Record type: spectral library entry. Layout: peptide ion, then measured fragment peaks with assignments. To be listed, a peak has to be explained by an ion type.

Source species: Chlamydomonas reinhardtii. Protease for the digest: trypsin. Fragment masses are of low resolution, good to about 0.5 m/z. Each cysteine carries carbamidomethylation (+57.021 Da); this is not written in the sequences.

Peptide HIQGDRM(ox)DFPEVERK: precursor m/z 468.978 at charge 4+
223.17 60 a_2
251.18 83 b_2
266.28 352 y_4^2
303.20 56 y_2
361.25 146 b_3-H2O
379.34 346 b_3
432.28 224 y_3
433.28 68 y_3 isotope
485.37 581 b_8^2
531.32 317 y_4
532.38 101 y_4 isotope
541.79 280 y_13^3
558.93 999 b_9^2
642.39 55 y_5-H2O
660.48 120 y_5
672.03 642 b_11^2
757.47 84 y_6
758.40 53 y_6 isotope
785.95 93 b_13^2
Confidence in the match: 99%

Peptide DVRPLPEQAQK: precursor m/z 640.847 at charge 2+
371.24 36 b_3
474.28 30 y_4
563.46 58 b_5-H2O
581.40 143 b_5
582.31 35 b_5 isotope
583.51 999 y_10^2
700.37 77 y_6
701.42 45 y_6 isotope
807.50 80 b_7
910.57 80 y_8
911.53 35 y_8 isotope
935.51 60 b_8
1006.71 48 b_9
1134.69 55 b_10
1135.57 44 b_10 isotope
Confidence in the match: 99%

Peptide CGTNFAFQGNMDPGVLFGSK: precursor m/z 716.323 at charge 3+
402.90 451 y_8^2
438.24 147 y_4
549.42 161 b_10^2
551.39 301 y_5
580.34 183 b_5
611.52 206 y_12^2
614.98 894 b_11^2
651.30 303 b_6
663.54 306 b_12-H2O^2
675.58 316 y_13^2
689.46 146 y_7-H2O
690.40 153 y_7-NH3
749.14 283 y_14^2
781.40 141 b_7-NH3
804.52 999 y_8
805.43 659 y_8 isotope
855.49 229 b_16^2
919.58 677 y_9
920.58 275 y_9 isotope
926.38 187 b_8
1050.54 142 y_10
1097.64 159 b_10
1343.61 151 b_12
Confidence in the match: 99%